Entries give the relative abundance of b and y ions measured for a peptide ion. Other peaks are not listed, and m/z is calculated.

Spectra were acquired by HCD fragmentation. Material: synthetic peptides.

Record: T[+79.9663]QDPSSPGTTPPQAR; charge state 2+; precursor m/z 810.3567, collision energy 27
175.119 4 y1
246.156 3 y2
425.107 4 b3
462.749 6 y9++
471.267 3 y4
506.265 3 y10++
568.320 71 y5
598.307 74 y12++
655.820 14 y13++
669.368 15 y6
696.224 3 b6
719.850 3 y14++
770.416 7 y7
827.437 8 y8
924.490 100 y9
1011.522 13 y10
1052.393 3 b10
1098.554 5 y11
1195.607 67 y12
1310.634 12 y13

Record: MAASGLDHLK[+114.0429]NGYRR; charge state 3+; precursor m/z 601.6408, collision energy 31
175.119 15 y1
203.085 30 b2
274.122 8 b3
276.156 3 y4++
551.305 6 y4
579.318 52 y8++
636.831 11 y9++
665.348 3 y5
693.373 5 y10++
721.884 24 y11++
765.400 63 y12++
800.919 100 y13++
836.437 64 y14++

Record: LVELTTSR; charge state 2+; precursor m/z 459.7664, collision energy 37
175.119 17 y1
213.160 28 b2
262.151 7 y2
342.202 5 b3
363.199 12 y3
464.246 32 y4
577.330 42 y5
706.373 100 y6
805.441 16 y7

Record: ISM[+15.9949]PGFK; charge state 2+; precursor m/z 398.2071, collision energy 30
147.113 5 y1
201.123 8 b2
294.181 8 y2
351.203 9 y3
448.255 100 y4
595.291 14 y5
682.323 85 y6

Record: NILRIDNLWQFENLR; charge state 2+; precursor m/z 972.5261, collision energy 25
175.119 21 y1
228.134 9 b2
402.246 26 y3
497.319 4 b4
610.404 4 b5
678.357 5 y5
725.430 100 b6
806.416 10 y6
839.473 5 b7
885.470 4 b14++
952.557 9 b8
992.495 11 y7
1138.637 9 b9
1219.622 81 y9
1266.695 9 b10
1334.649 8 y10
1447.733 9 y11
1542.806 17 b12
1603.834 3 y12
1769.933 13 b14

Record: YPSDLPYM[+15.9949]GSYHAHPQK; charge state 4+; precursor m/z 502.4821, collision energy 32
147.113 31 y1
255.145 1 y4++
261.123 20 b2
275.171 9 y2
348.155 3 b3
359.193 14 y6++
372.224 100 y3
391.182 3 y10+++
440.725 7 y7++
463.182 47 b4
477.887 22 y12+++
509.283 14 y4
512.752 77 y9++
515.582 2 y13+++
576.266 88 b5
580.320 24 y5
586.269 68 y10++
615.286 2 y16+++
667.801 27 y11++
673.319 33 b6
716.327 27 y12++
717.379 16 y6
772.869 2 y13++
830.383 2 y14++
836.383 19 b7
873.899 2 y15++
880.442 7 y7
922.425 2 y16++
967.474 3 y8
1024.496 12 y9
1171.531 2 y10

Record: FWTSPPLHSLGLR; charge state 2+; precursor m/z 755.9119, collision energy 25
175.119 10 y1
334.155 51 b2
345.224 2 y3
435.203 15 b3
495.298 70 y9++
522.235 4 b4
538.814 24 y10++
545.341 8 y5
589.338 33 y11++
682.399 29 y6
892.536 21 y8
966.483 9 b8
989.589 100 y9
1076.621 29 y10
1177.669 54 y11

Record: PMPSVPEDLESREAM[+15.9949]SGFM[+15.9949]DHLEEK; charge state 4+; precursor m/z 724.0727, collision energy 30
147.113 9 y1
203.103 5 y3++
229.101 62 b2
276.155 13 y2
405.198 5 y3
459.205 3 y7++
512.254 4 b5
518.282 3 y4
532.740 3 y8++
604.766 4 y10++
655.341 16 y5
680.972 4 y17+++
713.802 3 y12++
719.314 4 y18+++
762.328 3 y19+++
770.368 6 y6
794.679 100 y20+++
827.702 15 y21+++
889.063 42 y23+++
899.890 9 y15++
917.403 4 y7
964.412 6 y16++
966.460 3 b9
1020.954 6 y17++
1064.472 3 y8
1078.467 6 y18++
1119.971 3 b20++
1142.989 5 y19++
1191.515 66 y20++
1241.049 5 y21++
1284.565 3 y22++